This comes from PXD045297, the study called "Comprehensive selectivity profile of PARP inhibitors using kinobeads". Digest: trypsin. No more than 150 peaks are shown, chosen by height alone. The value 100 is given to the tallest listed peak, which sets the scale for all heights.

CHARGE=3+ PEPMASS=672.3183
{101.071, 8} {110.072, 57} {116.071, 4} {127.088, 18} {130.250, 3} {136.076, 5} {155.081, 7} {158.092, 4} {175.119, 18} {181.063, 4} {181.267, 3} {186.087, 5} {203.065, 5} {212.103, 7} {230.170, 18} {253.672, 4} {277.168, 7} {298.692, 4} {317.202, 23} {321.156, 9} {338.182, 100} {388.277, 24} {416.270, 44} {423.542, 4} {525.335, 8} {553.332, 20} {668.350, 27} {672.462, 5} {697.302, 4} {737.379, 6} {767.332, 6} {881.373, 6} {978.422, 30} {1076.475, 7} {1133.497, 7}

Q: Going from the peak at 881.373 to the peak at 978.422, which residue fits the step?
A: The residue mass of proline (P) is 97.053, which matches the gap of 97.049.

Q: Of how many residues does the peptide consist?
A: Residue count: 16.

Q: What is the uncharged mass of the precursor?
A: That works out to 2013.933 Da: (m/z − 1.00728) × 3.

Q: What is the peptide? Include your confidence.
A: (+229.16)-SVHDSQGPPNANEDYR 99%

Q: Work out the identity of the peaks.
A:
- y1, 175.12
- y2, 338.18
- y6, 767.33
- y7, 881.37
- y8, 978.42
- b1, 317.20
- b2, 416.27
- b3, 553.33
- b3(2+), 277.17
- b4, 668.35
- y1-NH3, 158.09
- y2-NH3, 321.16
- b5-H2O, 737.38
- a2, 388.28
- a3, 525.34
- int GP-CO, 127.09
- int GP, 155.08
- int QG, 186.09
- int DS, 203.07
- int PN, 212.10
- imm Q, 101.07
- imm H, 110.07
- imm Y, 136.08
- cleaved tag, 230.17